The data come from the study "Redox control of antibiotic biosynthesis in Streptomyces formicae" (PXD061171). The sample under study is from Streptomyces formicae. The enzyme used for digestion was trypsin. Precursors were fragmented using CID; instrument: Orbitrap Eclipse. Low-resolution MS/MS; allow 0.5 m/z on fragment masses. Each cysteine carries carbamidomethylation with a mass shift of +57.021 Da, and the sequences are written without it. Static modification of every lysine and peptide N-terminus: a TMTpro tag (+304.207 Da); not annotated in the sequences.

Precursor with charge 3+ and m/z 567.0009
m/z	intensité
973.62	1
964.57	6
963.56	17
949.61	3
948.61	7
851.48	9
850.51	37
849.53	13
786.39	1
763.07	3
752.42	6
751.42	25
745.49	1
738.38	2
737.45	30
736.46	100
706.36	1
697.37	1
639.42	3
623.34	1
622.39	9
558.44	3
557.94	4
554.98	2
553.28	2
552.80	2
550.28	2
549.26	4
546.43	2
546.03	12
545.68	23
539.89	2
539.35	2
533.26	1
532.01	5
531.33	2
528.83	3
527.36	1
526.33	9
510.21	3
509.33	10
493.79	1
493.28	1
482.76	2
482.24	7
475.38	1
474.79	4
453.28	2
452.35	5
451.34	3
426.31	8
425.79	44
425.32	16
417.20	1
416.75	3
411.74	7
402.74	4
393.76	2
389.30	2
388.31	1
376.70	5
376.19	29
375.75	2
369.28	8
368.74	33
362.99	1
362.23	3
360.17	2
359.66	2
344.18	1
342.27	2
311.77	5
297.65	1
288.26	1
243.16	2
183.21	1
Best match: GM(ox)LEVLPLTHIR [99%]
Modified residues: oxidation on M2
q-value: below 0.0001
Precursor neutral mass: 1697.981 Da
Order not fixed by the main ion series: H10-I11
Matched peaks:
ion	m/z
b1	362.23
y6++	368.74
b4++	376.19
y3	425.32
y8++	474.79
b6++	482.24
b2	509.33
b2 13C	510.21
y4	526.33
y4 13C	527.36
b3	622.39
b3 13C	623.34
y5	639.42
y6	736.46
y6 13C	737.45
b4	751.42
b4 13C	752.42
b11++	763.07
y7	849.53
b5	850.51
b5 13C	851.48
y8	948.61
y8 13C	949.61
b6	963.56
b6 13C	964.57